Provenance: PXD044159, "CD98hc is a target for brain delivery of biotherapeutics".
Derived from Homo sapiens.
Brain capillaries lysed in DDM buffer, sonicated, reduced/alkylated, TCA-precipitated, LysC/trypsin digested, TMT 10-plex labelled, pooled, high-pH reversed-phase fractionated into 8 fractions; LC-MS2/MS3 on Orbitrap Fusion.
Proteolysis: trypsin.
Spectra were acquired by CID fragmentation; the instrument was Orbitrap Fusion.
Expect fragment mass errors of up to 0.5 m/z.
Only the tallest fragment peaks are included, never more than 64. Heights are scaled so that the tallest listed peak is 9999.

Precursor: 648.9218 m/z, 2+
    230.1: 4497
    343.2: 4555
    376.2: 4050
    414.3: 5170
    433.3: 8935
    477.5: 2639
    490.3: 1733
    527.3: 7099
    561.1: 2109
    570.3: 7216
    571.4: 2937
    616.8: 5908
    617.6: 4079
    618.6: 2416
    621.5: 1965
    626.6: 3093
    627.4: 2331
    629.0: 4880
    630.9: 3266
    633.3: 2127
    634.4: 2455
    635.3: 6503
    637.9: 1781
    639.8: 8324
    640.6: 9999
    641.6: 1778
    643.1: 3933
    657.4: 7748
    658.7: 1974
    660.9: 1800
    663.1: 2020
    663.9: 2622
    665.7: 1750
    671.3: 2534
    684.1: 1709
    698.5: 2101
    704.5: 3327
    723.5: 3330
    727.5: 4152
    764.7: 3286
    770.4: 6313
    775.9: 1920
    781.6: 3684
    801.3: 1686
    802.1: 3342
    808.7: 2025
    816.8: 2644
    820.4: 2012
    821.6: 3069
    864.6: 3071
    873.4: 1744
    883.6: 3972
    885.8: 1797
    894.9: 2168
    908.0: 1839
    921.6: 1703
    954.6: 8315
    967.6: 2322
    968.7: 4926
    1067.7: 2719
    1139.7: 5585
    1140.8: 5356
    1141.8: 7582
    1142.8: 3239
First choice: [TMT6plex]-IAIISHGK[TMT6plex]
Estimated confidence: high
Theoretical neutral mass: 1295.8331 Da
Precursor error: -3.1 ppm
Neutral mass: 1295.829 Da
Residues whose order the peaks leave open: none
Fragment ions: 343.2 = b1, 376.2 = y1, 414.3 = b2, 433.3 = y2, 527.3 = b3, 570.3 = y3, 571.4 = y3 M+1, 639.8 = prec-H2O 2+, 657.4 = y4, 727.5 = b5, 770.4 = y5, 864.6 = b6, 883.6 = y6, 921.6 = b7, 954.6 = y7